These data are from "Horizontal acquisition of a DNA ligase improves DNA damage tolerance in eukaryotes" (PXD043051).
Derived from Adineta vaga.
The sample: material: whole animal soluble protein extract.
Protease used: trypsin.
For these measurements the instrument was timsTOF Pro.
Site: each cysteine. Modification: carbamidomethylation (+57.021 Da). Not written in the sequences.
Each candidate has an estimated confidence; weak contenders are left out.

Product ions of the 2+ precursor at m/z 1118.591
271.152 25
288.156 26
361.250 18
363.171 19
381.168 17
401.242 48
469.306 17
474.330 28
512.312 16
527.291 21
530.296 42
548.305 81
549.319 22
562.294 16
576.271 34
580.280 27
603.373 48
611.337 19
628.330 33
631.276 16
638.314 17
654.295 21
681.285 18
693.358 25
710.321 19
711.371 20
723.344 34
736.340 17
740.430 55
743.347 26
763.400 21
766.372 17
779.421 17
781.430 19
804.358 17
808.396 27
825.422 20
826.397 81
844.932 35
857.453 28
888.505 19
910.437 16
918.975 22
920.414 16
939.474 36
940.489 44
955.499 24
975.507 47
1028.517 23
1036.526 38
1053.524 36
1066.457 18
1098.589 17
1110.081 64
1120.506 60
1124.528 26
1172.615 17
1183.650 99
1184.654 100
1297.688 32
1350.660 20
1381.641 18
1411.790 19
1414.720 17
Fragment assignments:
288.156	b3
361.250	y3
401.242	b4
474.330	y4
530.296	b5-18
548.305	b5
603.373	y5
693.358	b6-18
710.321	internal-PAQFHE
711.371	b6
740.430	y6
763.400	y13^2+
808.396	b7-18
826.397	b7
844.932	y14^2+
939.474	b8
1036.526	b18-18^2+
1053.524	b9
1110.081	parent-17^2+
1183.650	y10
1184.654	y10 M+1
1297.688	y11
Likeliest peptide: TSVLFYDLNPAQFHEITLK
Probability: 0.99
Other candidates: none close
Share of listed intensity explained: 51%
Cleavages seen: 11 of 18
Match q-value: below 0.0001
Neutral mass: 2235.167 Da